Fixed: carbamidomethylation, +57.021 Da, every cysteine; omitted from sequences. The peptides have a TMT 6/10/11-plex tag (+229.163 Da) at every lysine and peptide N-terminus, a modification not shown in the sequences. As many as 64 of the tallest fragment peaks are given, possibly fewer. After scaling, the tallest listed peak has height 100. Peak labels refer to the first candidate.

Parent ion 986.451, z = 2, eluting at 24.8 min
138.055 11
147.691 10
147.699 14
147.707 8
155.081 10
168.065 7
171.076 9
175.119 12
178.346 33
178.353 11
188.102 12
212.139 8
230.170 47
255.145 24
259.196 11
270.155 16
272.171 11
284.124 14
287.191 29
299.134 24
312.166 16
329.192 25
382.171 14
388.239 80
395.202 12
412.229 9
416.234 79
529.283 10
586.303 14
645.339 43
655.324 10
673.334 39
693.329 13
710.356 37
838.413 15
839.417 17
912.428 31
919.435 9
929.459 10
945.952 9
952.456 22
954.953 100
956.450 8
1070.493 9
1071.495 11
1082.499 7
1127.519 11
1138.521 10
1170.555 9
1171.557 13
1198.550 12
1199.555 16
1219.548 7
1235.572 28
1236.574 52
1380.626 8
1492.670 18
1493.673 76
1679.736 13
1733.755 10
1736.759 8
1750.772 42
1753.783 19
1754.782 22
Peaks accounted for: 175.12 = y1, 230.17 = intact tag, 255.15 = y2-NH3, 259.20 = a1, 272.17 = y2, 284.12 = int PGE, 287.19 = b1, 299.13 = int P(+15.99)GQ, 312.17 = y3-NH3, 329.19 = y3, 388.24 = a2, 412.23 = y4-CH4SO, 416.23 = b2, 529.28 = b3, 586.30 = b4, 645.34 = a5, 655.32 = b5-H2O, 673.33 = b5, 710.36 = y7-CH4SO, 838.41 = y9-CH4SO, 952.46 = y10-CH4SO, 956.45 = b8, 1070.49 = b9, 1071.50 = b9 M+1, 1127.52 = b10, 1138.52 = y12-CH4SO, 1170.56 = a11, 1171.56 = a11 M+1, 1198.55 = b11, 1199.56 = b11 M+1, 1235.57 = y13-CH4SO, 1492.67 = y16-CH4SO
Peptide call: GEP(+15.99)GSPGENGAP(+15.99)GQM(+15.99)GPR
Confidence: more likely than not

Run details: The study's record names Homo sapiens and Mus musculus. Sample conditions: material: patient-derived xenograft tumor; clinical group: ER-positive breast cancer; fraction: 04. The proteins had been digested by trypsin. The mass spectrometer used was LTQ Orbitrap, with HCD as the fragmentation method.